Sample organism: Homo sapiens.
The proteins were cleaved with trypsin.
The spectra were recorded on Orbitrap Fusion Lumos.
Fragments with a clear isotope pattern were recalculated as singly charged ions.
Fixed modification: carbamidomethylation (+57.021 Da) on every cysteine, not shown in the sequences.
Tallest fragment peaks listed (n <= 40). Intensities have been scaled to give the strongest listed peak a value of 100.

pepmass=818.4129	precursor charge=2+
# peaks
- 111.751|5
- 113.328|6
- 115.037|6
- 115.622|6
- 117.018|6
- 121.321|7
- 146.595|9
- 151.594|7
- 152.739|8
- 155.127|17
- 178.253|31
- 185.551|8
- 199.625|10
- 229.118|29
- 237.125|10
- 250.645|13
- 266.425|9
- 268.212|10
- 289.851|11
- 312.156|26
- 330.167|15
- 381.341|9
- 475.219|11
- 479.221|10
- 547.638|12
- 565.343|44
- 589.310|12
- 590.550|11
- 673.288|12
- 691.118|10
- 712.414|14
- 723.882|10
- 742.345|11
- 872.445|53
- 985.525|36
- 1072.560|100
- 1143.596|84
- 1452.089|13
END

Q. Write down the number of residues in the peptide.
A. 14 residues long.

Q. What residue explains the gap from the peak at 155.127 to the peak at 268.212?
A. Here the gap is 113.085, a match for leucine or isoleucine (L/I) with its residue mass of 113.084.

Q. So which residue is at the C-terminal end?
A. K, that is, lysine.

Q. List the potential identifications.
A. DLTYASLCFPEAIK(+8.01)
Probability correct: 99%
Other contenders: n/a

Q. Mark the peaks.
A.
155.127 y1
268.212 y2
565.343 y5
712.414 y6
872.445 y7
985.525 y8
1072.560 y9
1143.596 y10
229.118 b2
330.167 b3
312.156 b3-18
475.219 b4-18